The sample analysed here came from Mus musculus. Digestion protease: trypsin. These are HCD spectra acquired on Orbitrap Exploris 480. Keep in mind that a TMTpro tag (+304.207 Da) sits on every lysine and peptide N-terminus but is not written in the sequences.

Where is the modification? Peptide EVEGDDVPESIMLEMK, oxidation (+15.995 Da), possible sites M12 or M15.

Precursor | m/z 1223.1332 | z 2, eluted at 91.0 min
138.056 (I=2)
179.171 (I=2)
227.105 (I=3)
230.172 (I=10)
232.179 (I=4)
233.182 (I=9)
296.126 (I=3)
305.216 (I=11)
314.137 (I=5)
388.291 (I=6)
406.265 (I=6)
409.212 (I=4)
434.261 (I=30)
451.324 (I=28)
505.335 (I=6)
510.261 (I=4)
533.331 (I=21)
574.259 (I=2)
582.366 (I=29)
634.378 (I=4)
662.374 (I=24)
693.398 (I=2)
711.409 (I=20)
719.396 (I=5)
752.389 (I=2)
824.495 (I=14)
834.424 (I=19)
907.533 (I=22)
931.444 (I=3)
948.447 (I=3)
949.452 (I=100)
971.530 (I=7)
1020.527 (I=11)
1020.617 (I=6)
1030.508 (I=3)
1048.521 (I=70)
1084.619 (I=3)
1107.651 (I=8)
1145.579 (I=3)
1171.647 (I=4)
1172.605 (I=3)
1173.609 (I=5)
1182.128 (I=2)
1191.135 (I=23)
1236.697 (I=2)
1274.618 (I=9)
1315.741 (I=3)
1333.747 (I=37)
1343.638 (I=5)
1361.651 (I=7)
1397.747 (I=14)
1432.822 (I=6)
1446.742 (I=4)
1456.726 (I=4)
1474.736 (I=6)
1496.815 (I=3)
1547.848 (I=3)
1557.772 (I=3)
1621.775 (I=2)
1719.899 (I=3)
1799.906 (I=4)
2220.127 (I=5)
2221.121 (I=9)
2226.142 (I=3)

site: M12 | peptide: EVEGDDVPESIM(ox)LEMK. Ion evidence (y2 at 582.366, y3 at 711.409 and y4 at 824.495) fits M12, not M15.

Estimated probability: 0.99
Peak assignments: 949.452 = b6 | 1048.521 = b7 | 1333.747 = y9-CH4SO | 434.261 = b1 | 582.366 = y2 | 451.324 = y1 | 662.374 = b3 | 1191.135 = precursor-CH4SO^2+ | 907.533 = y5-CH4SO | 533.331 = b2 | 711.409 = y3 | 834.424 = b5 | 1397.747 = y9 | 824.495 = y4 | 1020.527 = a7 | 305.216 = intact tag | 1274.618 = b9 | 1107.651 = y7-CH4SO | 971.530 = y5 | 1361.651 = b10 | 1020.617 = y6-CH4SO | 1474.736 = b11 | 505.335 = a2 | 406.265 = a1 | 1432.822 = y10-CH4SO | 314.137 = internal PES | 1343.638 = b10-H2O | 719.396 = b4 | 1456.726 = b11-H2O | 1446.742 = a11 | 1171.647 = y7 | 1799.906 = b14-CH4SO | 634.378 = a3 | 1557.772 = b12-CH4SO | 227.105 = internal PE | 1547.848 = y11-CH4SO | 1719.899 = y13-CH4SO | 296.126 = internal PES-H2O | 931.444 = b6-H2O | 1030.508 = b7-H2O | 1496.815 = y10 | 1145.579 = b8 | 1084.619 = y6 | 693.398 = y3-H2O | 1621.775 = b12 | 574.259 = internal PESIM(ox) | 1236.697 = y8-CH4SO